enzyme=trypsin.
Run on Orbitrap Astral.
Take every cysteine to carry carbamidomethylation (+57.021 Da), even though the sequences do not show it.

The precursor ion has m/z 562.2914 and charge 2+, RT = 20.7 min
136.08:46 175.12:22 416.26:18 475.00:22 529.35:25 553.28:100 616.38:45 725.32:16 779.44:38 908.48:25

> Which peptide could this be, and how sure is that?
QSEYSLQLR - 99%

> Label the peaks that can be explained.
immonium Y at 136.08, y1 at 175.12, y3 at 416.26, y4 at 529.35, precursor-H2O^2+ at 553.28, y5 at 616.38, y6 at 779.44, y7 at 908.48